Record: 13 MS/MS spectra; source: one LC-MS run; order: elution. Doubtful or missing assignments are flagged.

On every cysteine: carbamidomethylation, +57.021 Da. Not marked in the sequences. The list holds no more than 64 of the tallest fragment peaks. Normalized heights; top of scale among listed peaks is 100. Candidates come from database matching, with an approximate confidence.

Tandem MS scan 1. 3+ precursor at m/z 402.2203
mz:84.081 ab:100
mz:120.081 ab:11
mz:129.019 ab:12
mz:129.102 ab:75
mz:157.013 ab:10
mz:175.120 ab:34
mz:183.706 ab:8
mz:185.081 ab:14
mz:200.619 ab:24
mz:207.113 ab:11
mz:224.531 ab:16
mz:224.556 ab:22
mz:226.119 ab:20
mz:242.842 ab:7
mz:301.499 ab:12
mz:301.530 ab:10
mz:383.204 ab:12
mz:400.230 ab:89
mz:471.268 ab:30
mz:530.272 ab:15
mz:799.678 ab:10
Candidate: KQSFDKAPQR, high
Ions assigned:
84.081 imm(K-NH3)
400.230 y3
175.120 y1
471.268 y4
200.619 y3 2+
530.272 y9-NH3 2+
383.204 y3-NH3
120.081 b2-H2O 2+

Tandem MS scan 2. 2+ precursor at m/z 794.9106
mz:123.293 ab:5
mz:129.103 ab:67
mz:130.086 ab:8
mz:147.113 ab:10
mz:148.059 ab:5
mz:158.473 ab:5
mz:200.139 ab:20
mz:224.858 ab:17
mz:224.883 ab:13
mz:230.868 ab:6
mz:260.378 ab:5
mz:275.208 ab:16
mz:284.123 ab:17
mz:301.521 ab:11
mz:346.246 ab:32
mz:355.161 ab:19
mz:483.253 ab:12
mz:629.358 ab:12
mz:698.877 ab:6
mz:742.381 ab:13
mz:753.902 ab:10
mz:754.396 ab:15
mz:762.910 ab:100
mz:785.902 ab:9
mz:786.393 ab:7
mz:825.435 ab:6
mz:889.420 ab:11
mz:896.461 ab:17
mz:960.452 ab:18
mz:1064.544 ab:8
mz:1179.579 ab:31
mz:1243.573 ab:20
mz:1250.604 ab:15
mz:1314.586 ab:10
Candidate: RLTGNAEM(ox)APADAKK, high
Ions assigned:
762.910 precursor-CH4SO 2+
129.103 y1-H2O
346.246 y3
1179.579 b12-CH4SO
1243.573 b12
355.161 APAD internal
960.452 b9
896.461 b9-CH4SO
284.123 PAD internal
275.208 y2
1250.604 b13-CH4SO
742.381 b7
483.253 PADAK internal
629.358 y6
889.420 b8
147.113 y1
1314.586 b13
785.902 precursor-H2O 2+
130.086 y1-NH3
1064.544 b11-CH4SO
786.393 precursor-NH3 2+

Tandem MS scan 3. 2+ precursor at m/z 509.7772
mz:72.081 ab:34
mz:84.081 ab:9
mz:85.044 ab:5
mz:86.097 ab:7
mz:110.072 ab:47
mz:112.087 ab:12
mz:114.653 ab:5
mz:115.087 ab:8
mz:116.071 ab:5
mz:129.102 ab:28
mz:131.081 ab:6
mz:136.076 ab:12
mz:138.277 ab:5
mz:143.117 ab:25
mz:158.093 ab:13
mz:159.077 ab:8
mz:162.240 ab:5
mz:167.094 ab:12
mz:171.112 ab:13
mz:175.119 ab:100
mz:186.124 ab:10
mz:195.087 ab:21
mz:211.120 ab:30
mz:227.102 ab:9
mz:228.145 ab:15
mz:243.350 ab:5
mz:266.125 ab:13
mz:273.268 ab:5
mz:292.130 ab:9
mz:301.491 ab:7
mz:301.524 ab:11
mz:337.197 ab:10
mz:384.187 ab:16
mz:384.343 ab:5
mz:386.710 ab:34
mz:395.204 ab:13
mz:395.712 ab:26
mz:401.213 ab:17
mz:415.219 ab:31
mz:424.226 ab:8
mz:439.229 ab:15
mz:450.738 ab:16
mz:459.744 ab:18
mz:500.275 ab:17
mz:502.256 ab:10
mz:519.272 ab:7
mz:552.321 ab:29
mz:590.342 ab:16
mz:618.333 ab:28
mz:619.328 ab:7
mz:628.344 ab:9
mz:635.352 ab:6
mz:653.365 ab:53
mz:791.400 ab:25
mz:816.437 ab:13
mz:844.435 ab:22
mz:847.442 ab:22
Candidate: ARYQVPER, very high
Ions assigned:
175.119 y1
72.081 imm(V)
211.120 b2-NH3
618.333 b5
791.400 y6
844.435 b7
401.213 y3
500.275 y4
590.342 a5
384.187 y3-NH3
228.145 b2
158.093 y1-NH3
816.437 a7
112.087 imm(R-NH3)
136.076 imm(Y)
628.344 y5
519.272 b4

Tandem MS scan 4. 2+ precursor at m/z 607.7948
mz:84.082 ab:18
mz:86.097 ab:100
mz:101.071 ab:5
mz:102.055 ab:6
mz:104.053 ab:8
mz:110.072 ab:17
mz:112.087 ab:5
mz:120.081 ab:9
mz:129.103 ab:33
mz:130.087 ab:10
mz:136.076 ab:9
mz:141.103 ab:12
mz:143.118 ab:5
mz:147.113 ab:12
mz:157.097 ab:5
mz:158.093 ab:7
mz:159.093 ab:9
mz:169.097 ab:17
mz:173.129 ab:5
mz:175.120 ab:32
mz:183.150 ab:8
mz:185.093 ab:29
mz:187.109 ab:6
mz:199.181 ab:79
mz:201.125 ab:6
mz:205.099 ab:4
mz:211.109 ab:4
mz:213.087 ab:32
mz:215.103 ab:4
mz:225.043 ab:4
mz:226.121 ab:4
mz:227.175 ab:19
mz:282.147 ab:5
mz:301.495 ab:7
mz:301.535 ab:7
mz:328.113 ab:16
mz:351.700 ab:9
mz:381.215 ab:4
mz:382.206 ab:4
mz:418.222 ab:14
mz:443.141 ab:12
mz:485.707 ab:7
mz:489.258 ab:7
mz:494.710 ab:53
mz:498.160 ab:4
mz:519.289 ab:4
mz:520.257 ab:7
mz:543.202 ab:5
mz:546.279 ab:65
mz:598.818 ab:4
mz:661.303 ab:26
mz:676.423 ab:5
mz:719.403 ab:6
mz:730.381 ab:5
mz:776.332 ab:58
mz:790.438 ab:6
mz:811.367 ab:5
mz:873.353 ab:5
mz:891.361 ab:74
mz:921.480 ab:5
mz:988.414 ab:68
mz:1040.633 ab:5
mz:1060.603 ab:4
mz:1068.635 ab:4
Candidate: LLPDDDGAGWR, very high
Ions assigned:
86.097 imm(L/I)
199.181 a2
891.361 y8
988.414 y9
546.279 y5
776.332 y7
494.710 y9 2+
175.120 y1
213.087 PD internal
185.093 PD-CO internal
661.303 y6
227.175 b2
328.113 PDD internal
418.222 y3
443.141 PDDD internal
159.093 imm(W)
489.258 y4
158.093 y1-NH3
485.707 y9-H2O 2+
873.353 y8-H2O
112.087 imm(R-NH3)

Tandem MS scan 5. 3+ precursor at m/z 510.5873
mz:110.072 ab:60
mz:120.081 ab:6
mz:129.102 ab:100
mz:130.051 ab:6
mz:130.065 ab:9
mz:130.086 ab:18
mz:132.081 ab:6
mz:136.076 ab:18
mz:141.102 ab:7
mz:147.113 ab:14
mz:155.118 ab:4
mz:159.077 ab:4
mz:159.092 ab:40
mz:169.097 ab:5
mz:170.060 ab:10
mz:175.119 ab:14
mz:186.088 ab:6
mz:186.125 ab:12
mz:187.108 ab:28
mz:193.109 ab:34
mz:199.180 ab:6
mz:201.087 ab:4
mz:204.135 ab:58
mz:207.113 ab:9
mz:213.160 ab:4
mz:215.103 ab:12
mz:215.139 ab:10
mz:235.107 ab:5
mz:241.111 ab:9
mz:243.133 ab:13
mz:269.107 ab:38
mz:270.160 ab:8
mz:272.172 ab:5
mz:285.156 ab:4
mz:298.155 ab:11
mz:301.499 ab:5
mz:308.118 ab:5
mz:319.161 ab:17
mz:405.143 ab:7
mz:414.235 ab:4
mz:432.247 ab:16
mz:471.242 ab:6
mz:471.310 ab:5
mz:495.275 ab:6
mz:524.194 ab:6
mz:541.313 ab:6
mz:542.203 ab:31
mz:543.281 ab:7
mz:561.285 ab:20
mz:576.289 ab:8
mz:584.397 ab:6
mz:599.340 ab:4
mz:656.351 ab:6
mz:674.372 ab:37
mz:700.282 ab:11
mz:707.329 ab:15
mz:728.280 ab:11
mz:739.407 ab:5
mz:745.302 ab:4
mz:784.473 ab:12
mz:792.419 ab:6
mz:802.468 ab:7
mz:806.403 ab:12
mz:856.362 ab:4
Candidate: HMGTDWKIELDGK, very high
Ions assigned:
129.102 y1-H2O
110.072 imm(H)
204.135 y2
159.092 imm(W)
269.107 b2
674.372 y6
542.203 b5
187.108 y2-NH3
561.285 y5
130.086 y1-NH3
319.161 y3
432.247 y4
147.113 y1
243.133 IE internal
186.125 y2-H2O
728.280 b6
215.139 IE-CO internal
241.111 a2
802.468 y7
543.281 y5-H2O
405.143 MGTD internal
524.194 b5-H2O
471.242 IELD internal
308.118 b3-H2O
414.235 y4-H2O
159.077 GT internal

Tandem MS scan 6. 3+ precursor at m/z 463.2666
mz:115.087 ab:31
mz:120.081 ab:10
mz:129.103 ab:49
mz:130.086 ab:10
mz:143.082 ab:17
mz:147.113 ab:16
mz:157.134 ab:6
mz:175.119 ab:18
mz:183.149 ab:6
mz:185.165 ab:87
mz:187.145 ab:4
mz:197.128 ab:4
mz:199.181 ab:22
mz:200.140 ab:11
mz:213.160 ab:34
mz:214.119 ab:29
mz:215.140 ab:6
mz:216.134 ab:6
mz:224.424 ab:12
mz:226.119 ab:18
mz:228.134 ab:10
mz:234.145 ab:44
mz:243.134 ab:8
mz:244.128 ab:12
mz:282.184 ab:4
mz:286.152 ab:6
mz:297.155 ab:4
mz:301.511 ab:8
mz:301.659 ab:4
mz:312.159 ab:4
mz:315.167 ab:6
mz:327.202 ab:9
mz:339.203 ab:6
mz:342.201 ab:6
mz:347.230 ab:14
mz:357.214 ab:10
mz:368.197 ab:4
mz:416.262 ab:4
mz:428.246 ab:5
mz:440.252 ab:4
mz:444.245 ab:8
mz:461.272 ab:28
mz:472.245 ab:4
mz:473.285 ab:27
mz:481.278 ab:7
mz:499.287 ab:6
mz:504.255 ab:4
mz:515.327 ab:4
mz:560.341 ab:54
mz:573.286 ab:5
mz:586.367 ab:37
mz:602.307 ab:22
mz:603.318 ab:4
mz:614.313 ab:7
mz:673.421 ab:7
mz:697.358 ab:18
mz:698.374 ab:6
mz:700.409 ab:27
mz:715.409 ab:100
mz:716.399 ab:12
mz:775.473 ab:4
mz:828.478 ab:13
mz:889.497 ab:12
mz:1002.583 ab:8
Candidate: AADKIDTIVNLSK, very high
Ions assigned:
560.341 y5
129.103 y1-H2O
234.145 y2
115.087 a2
461.272 y4
697.358 b7-H2O
143.082 b2
147.113 y1
347.230 y3
889.497 y8
130.086 y1-NH3
357.214 DKI internal
327.202 IVN internal
1002.583 y9
444.245 y4-NH3
614.313 b6
673.421 y6
481.278 b5-H2O
499.287 b5
216.134 y2-H2O
315.167 ADK internal
368.197 b4-H2O

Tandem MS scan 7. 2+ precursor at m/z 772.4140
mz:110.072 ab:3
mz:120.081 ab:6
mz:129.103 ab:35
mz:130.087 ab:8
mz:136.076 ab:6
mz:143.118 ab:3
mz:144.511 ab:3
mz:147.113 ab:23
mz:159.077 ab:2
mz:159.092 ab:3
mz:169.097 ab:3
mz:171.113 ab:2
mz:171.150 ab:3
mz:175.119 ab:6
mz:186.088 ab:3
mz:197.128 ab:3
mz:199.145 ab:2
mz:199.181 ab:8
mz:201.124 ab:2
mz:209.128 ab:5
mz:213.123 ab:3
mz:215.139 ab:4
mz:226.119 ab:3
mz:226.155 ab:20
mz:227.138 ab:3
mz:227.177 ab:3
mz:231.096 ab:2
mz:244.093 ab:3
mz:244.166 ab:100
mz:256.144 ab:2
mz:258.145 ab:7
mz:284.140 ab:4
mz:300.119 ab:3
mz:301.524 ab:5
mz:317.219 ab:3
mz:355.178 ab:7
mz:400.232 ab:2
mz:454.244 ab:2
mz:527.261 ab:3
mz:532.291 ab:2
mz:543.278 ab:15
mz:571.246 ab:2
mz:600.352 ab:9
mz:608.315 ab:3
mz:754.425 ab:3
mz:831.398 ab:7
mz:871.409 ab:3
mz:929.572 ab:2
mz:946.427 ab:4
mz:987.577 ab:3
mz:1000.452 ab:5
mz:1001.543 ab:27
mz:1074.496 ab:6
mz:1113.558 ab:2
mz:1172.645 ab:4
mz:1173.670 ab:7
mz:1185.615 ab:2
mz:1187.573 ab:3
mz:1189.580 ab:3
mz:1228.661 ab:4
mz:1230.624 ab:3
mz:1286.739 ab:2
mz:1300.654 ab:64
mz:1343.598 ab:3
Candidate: LLQDFLRDPSDPK, very high
Ions assigned:
244.166 y2
1300.654 b11
129.103 y1-H2O
1001.543 b8
147.113 y1
226.155 y2-H2O
543.278 y5
130.087 y1-NH3
199.181 a2
120.081 imm(F)
300.119 DPS internal
227.138 y2-NH3
227.177 b2
244.093 QD internal
1189.580 y10
532.291 DFLR internal

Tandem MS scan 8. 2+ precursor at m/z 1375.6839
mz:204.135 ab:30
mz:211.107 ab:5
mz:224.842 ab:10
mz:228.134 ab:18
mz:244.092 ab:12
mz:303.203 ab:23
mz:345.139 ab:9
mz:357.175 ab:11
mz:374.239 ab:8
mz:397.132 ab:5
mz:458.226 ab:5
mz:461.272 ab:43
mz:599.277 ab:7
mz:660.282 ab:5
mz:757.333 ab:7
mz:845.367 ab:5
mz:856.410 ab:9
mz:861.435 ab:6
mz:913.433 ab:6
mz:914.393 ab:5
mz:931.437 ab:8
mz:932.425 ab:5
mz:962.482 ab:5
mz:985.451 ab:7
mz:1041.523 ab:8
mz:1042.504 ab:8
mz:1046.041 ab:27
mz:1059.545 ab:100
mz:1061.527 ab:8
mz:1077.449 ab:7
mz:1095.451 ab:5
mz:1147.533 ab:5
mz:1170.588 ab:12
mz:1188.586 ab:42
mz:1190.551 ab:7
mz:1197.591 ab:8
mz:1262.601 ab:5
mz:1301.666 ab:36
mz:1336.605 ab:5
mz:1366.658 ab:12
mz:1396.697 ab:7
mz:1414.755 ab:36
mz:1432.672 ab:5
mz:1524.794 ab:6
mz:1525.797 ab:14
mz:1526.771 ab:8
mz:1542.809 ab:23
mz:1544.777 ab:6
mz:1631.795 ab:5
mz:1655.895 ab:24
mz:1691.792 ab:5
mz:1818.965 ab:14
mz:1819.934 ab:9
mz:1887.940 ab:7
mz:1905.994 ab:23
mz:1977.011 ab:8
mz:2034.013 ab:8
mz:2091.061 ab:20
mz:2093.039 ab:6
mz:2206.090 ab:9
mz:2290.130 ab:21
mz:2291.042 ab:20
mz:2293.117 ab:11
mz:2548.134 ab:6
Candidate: INETSDGGASYLQLLEPTREDSAVGK, very high
Ions assigned:
1059.545 y10
461.272 y5
1188.586 y11
1301.666 y12
1414.755 y13
204.135 y2
1046.041 y20 2+
1655.895 y15
1542.809 y14
1905.994 y17
303.203 y3
2091.061 y20
228.134 b2
1525.797 y14-NH3
1818.965 y16
1170.588 y11-H2O
244.092 NE internal
1366.658 precursor-H2O 2+
2293.117 y22
357.175 b3
2206.090 y21
345.139 NET internal
374.239 y4
1042.504 y10-NH3
1041.523 y10-H2O
1977.011 y18
1197.591 y23 2+
2034.013 y19
599.277 PTRED internal
1190.551 b12-H2O
1077.449 b11-H2O
861.435 y8
1544.777 b15-H2O
1524.794 y14-H2O
845.367 b9
1336.605 b13
1432.672 b14-NH3
660.282 b6
914.393 b10-H2O
1095.451 b11
1691.792 b16
211.107 b2-NH3
962.482 y9
458.226 b4

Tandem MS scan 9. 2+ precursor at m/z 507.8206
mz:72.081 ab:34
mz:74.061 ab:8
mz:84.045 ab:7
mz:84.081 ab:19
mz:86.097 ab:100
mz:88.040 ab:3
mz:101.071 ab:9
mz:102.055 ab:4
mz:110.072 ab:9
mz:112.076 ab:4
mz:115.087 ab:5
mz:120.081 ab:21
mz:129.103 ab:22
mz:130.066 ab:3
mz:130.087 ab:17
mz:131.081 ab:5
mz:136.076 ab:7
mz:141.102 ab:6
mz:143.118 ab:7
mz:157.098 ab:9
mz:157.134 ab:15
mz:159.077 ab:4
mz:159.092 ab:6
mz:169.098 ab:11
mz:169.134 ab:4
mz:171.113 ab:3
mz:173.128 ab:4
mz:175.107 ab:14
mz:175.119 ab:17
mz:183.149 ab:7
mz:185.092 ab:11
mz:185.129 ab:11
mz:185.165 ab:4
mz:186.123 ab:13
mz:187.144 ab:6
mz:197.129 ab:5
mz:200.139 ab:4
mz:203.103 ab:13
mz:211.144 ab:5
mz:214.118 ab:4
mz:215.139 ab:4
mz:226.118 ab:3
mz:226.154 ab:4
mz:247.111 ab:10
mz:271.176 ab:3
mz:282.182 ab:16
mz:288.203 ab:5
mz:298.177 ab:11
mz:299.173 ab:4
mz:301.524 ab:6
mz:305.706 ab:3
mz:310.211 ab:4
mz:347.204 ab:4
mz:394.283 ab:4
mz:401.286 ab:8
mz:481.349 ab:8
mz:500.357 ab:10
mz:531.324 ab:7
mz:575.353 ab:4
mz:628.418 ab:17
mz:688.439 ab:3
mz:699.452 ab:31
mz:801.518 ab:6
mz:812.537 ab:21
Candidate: TTLAQVLLR, very high
Ions assigned:
86.097 imm(L/I)
72.081 imm(V)
699.452 y6
812.537 y7
628.418 y5
175.119 y1
157.134 LA-CO internal
175.107 a2
203.103 b2
185.129 LA internal
298.177 b3-H2O
185.092 b2-H2O
500.357 y4
101.071 imm(Q)
401.286 y3
74.061 a1
84.045 imm(Q-NH3)
187.144 TL-CO internal
197.129 TL-H2O internal
288.203 y2
215.139 TL internal
299.173 AQV internal
271.176 y2-NH3

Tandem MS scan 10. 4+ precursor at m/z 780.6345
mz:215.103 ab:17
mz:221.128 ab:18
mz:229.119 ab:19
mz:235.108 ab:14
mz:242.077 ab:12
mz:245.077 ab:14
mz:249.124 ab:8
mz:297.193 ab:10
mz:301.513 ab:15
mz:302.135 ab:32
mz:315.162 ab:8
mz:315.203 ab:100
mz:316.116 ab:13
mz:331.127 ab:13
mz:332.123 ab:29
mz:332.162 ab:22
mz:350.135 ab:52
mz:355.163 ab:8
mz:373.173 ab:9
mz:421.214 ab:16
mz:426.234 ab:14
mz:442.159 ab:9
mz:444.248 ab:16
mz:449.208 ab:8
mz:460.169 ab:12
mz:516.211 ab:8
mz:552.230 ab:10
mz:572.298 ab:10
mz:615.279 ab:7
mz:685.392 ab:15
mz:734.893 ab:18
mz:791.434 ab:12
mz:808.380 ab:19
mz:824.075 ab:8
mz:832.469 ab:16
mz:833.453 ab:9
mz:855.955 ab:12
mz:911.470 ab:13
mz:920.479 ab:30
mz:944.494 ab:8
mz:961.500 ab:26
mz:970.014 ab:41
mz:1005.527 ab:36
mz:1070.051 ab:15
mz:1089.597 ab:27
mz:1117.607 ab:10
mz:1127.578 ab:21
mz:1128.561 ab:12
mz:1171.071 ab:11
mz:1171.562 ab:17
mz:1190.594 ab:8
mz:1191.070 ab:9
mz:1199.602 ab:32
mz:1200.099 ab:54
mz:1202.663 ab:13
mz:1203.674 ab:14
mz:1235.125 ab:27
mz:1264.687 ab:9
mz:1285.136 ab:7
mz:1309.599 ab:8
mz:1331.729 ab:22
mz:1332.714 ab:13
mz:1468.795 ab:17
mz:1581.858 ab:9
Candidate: TTFSDVAGSDEAVEELHEIKEFLQEPAK, very high
Ions assigned:
315.203 y3
1200.099 y21 2+ isotope
350.135 FSD internal
970.014 y16 2+
1005.527 y17 2+
1199.602 y21 2+
302.135 SDV internal
920.479 y15 2+
332.123 FSD-H2O internal
1235.125 y22 2+
1089.597 y9
961.500 y8
1331.729 y11
332.162 b3-H2O
1127.578 y19 2+
229.119 VE internal
221.128 TF-CO internal
734.893 y12 2+
1468.795 y12
215.103 DV internal
444.248 y4
832.469 y7
685.392 y6
1070.051 y18 2+
235.108 FS internal
426.234 y4-H2O
1203.674 y10 isotope
245.077 DE internal
911.470 y15-H2O 2+
1202.663 y10
316.116 DEA internal
331.127 AGSD internal
791.434 y13 2+
855.955 y14 2+
1171.071 y20 2+
552.230 b5
297.193 y3-H2O
572.298 y5
1191.070 y21-NH3 2+
373.173 SDVA internal
1581.858 y13
249.124 TF internal
1190.594 y21-H2O 2+
355.163 QEP internal

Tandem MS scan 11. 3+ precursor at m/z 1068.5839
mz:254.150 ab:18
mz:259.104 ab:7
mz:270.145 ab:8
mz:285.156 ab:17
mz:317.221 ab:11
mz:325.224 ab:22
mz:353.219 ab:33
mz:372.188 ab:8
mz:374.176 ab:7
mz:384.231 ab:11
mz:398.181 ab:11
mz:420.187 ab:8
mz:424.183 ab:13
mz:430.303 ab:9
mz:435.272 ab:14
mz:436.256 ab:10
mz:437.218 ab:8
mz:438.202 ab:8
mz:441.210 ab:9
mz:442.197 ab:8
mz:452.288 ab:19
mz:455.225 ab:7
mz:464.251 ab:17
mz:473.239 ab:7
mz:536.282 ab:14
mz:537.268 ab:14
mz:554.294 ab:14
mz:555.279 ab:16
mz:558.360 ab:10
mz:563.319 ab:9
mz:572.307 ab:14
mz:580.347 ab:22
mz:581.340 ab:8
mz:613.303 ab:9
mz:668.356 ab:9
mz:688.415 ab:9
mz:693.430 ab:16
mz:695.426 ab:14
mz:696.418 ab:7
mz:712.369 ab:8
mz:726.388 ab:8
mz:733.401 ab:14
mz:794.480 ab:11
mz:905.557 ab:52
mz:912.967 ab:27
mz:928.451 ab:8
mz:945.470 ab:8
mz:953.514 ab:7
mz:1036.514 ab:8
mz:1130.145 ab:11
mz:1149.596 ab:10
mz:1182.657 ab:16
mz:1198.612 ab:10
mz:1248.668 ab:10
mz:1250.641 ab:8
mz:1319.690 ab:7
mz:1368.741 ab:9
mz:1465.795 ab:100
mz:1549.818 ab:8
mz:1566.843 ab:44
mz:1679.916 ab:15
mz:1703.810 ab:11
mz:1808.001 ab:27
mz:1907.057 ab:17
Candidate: IGNSTVLMEPVGVVGAITPWNYPLHQIVAK, moderate; else LGNSTVLMEPVGVVGAITPWNYPLHQIVAK, very low
Ions assigned, assuming the first:
1465.795 y12
905.557 y8
1566.843 y13
353.219 PVGV internal
1808.001 y16
452.288 PVGVV internal
254.150 PVG internal
285.156 b3
1907.057 y17
1182.657 y10
555.279 b6-NH3
1679.916 y14
733.401 y12 2+
572.307 b6
695.426 y6
554.294 b6-H2O
317.221 y3
1130.145 y21 2+
398.181 PWN internal
558.360 y5
1198.612 b12
688.415 PLHQIV internal
430.303 y4
1368.741 y11
668.356 b7-NH3
372.188 b4
1549.818 y13-NH3
928.451 b9-NH3
945.470 b9
259.104 GNS internal
473.239 b5
455.225 b5-H2O
374.176 LME internal

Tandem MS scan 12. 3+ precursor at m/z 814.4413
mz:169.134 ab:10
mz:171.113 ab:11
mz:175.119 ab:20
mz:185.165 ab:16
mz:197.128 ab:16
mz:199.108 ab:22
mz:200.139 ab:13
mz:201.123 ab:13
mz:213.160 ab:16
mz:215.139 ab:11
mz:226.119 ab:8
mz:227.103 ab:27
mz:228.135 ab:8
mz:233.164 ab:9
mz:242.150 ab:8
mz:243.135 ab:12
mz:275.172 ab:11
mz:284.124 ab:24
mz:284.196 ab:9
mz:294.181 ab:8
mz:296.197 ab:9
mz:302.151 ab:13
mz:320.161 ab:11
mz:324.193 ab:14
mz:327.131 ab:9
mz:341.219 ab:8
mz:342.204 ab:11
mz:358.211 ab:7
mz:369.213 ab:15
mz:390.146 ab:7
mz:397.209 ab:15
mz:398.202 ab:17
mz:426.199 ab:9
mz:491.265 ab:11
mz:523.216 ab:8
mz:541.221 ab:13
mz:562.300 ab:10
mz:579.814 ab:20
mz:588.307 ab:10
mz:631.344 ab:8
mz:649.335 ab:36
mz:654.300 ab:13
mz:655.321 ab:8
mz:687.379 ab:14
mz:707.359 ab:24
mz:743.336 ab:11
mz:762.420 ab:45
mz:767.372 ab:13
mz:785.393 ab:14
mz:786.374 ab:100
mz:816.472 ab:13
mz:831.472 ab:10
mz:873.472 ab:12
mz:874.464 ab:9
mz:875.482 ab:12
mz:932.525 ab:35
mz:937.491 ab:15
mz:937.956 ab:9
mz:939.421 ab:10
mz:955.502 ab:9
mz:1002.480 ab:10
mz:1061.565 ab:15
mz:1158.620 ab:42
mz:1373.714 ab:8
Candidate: EGTGVDLLLGIGGTPEGIISACAIK, high
Ions assigned:
762.420 y7
1158.620 y11
649.335 y6
932.525 y9
284.124 PEG internal
579.814 y11 2+
397.209 PEGI internal
937.491 b10-H2O
1061.565 y10
541.221 b6-H2O
491.265 y4
342.204 DLL internal
562.300 y5
284.196 LLG internal
426.199 b5-H2O
327.131 b4-H2O
955.502 b10
341.219 LGIG internal
1373.714 y14
228.135 GIG internal
390.146 SACA internal

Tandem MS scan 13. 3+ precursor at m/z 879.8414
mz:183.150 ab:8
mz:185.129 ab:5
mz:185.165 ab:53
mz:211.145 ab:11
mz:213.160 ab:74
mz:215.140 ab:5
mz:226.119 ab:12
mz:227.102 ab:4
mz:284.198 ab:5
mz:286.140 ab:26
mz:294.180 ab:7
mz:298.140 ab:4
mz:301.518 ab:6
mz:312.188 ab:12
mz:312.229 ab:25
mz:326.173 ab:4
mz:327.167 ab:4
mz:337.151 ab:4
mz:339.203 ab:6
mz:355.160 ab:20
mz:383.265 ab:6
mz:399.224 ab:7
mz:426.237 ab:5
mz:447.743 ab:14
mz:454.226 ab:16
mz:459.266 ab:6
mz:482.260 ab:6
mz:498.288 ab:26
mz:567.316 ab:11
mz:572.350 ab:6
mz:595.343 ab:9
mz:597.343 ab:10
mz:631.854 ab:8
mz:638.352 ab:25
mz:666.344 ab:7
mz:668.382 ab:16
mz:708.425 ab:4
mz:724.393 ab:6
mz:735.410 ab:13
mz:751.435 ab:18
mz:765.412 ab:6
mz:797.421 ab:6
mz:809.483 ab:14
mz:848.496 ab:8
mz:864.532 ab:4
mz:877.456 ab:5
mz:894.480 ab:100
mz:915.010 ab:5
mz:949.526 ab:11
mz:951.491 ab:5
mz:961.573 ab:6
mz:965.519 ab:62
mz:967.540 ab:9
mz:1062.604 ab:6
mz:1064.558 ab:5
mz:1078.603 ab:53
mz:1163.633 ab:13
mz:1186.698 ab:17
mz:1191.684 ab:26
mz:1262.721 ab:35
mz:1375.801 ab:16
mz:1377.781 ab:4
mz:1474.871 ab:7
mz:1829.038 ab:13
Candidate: LVVADPLTPGAEVLAIIAPEAVSVHR, very high
Ions assigned:
894.480 y8
213.160 b2
965.519 y9
1078.603 y10
185.165 a2
1262.721 b13
498.288 b5
286.140 VAD internal
1191.684 y11
312.229 b3
355.160 PGAE internal
1375.801 b14
668.382 y6
809.483 b8
447.743 y8 2+
1163.633 b12
1829.038 y18
226.119 PGA internal
567.316 PGAEVL internal
211.145 PL internal
597.343 y5
595.343 b6
631.854 y12 2+
183.150 PL-CO internal
399.224 y7 2+
1474.871 y14
797.421 y7
383.265 b4
915.010 y18 2+
284.198 VLA internal
215.140 LT internal
185.129 LA internal
877.456 y8-NH3
227.102 PE internal
326.173 DPL internal
327.167 TPGA internal
298.140 APE internal
708.425 b7

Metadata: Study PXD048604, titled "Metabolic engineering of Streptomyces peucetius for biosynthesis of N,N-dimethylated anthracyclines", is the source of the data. The sample was taken from Streptomyces peucetius subsp. caesius. Digestion was done with trypsin. Data were collected with HCD fragmentation on Q Exactive HF.